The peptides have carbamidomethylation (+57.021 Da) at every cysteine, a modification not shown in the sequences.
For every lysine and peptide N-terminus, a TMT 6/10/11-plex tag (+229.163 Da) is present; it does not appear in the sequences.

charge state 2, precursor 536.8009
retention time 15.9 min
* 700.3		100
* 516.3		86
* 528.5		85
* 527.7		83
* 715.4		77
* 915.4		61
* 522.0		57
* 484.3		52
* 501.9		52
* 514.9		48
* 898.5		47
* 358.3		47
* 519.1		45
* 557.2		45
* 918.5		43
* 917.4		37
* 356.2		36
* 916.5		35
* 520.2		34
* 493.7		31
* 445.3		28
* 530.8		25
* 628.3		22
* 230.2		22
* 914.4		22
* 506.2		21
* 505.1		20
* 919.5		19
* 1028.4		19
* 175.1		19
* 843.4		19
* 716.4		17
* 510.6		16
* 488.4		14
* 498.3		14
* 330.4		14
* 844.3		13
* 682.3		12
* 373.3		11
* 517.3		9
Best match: QSAPSPTR [99%]
Backbone bonds with an ion: 5 of 7
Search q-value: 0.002
Stretches of unproven order: P4-S5, P6-T7
Labelled peaks: 175.1 y1, 330.4 a1, 356.2 y3-NH3, 358.3 b1, 373.3 y3, 445.3 b2, 488.4 a3, 498.3 b3-H2O, 516.3 b3, 517.3 b3 isotope, 527.7 precursor-H2O++, 557.2 y5, 628.3 y6, 682.3 b5-H2O, 700.3 b5, 715.4 y7, 716.4 y7 isotope, 898.5 b7

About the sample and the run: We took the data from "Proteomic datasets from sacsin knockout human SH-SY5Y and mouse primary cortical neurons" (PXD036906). The sample material stems from Mus musculus. The protease here was trypsin. Ion dissociation was performed by CID. Fragment m/z values are accurate only to about 0.5.